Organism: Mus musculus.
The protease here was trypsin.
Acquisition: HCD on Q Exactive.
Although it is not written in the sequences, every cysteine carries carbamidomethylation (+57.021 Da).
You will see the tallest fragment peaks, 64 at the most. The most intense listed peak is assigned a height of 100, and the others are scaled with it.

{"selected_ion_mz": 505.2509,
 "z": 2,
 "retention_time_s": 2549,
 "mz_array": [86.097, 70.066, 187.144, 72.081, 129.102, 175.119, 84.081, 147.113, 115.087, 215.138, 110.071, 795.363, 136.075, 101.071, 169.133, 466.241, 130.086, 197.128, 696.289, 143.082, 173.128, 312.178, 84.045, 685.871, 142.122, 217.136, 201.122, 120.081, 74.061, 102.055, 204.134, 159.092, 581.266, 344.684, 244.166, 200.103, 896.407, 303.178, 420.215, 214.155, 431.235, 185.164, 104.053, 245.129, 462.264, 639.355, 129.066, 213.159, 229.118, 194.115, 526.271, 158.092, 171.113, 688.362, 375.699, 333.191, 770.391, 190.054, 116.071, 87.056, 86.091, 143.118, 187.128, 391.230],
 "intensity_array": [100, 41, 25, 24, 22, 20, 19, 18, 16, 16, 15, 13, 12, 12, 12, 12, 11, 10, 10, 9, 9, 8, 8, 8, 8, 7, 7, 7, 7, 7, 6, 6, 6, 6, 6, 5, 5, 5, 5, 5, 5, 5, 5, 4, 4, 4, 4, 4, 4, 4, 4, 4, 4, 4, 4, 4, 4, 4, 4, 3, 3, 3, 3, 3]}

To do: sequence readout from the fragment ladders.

The neutral mass calculated from the precursor m/z 505.2509 and charge 2+ is 1008.487 Da.

y fragments, read from the C-terminus, starting with one water and one proton (19.018):
y1 175.119: +156.101 = R
y ion 303.178: +128.059 = a gap (could be Q, or A + G, in either order)
y ion 466.241: +163.063 = Y
y ion 581.266: +115.025 = D
y ion 696.289: +115.023 = D
y ion 795.363: +99.074 = V
y ion 896.407: +101.044 = T
Delta mass, final y ion to intact peptide (MH+): 113.09 = L/I

These steps get as far as LTVDDY<gap 128.059>R, leaving the gaps open. Mass does not tell L from I, so L stands for either.

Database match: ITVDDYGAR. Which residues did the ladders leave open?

Gap 128.059 -> GA (128.059)
Total: 1008.488 Da calculated, 1008.487 Da from the precursor.

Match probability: 0.99
Identified fragments:
- Imm-V, 72.081
- Imm-T, 74.061
- Imm-L/I, 86.097
- int(GA-CO), 101.071
- int(GA), 129.066
- Imm-Y, 136.075
- y1-NH3, 158.092
- int(TV-CO), 173.128
- y1, 175.119
- a2, 187.144
- b2-H2O, 197.128
- int(TV), 201.122
- b2, 215.138
- y3, 303.178
- y4, 466.241
- y5, 581.266
- y6, 696.289
- y7, 795.363
- y8, 896.407